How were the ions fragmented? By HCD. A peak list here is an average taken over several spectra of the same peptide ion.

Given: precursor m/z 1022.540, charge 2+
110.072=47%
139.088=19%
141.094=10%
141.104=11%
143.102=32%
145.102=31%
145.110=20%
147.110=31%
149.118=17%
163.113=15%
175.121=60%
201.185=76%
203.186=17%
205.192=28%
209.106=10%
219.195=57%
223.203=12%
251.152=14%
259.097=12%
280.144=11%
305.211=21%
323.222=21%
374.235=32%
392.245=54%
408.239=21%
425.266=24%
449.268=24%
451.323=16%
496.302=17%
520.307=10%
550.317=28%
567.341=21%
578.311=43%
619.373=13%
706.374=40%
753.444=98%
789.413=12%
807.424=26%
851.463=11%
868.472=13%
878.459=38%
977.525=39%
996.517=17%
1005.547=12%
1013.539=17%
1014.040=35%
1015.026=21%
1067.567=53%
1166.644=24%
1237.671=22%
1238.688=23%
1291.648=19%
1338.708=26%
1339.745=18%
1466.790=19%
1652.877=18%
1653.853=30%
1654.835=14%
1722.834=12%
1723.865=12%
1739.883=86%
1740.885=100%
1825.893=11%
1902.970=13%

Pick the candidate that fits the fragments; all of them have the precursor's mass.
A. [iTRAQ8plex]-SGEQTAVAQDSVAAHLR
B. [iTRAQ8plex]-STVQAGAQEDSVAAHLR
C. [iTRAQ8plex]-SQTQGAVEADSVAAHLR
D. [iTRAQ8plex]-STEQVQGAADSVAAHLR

[iTRAQ8plex]-SGEQTAVAQDSVAAHLR, listed as A.

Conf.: confident, 99%
Explained peaks: 110.07 is immonium H, 175.12 is y1, 209.11 is int AH, 251.15 is int HL, 280.14 is int AAH, 305.21 is tag ion, 392.25 is b1, 408.24 is y3-NH3, 425.27 is y3, 449.27 is b2, 496.30 is y4, 550.32 is a3, 567.34 is y5, 578.31 is b3, 706.37 is b4, 753.44 is y7, 789.41 is b5-H2O, 807.42 is b5, 868.47 is y8, 878.46 is b6, 977.53 is b7, 996.52 is y9, 1013.54 is prec-H2O++, 1014.04 is prec-NH3++, 1067.57 is y10, 1166.64 is y11, 1237.67 is y12, 1238.69 is y12 iso1, 1291.65 is b10, 1338.71 is y13, 1466.79 is y14, 1652.88 is y16, 1653.85 is y16 iso1, 1654.84 is y16 iso2, 1739.88 is b15-NH3, 1740.89 is b15-NH3 iso1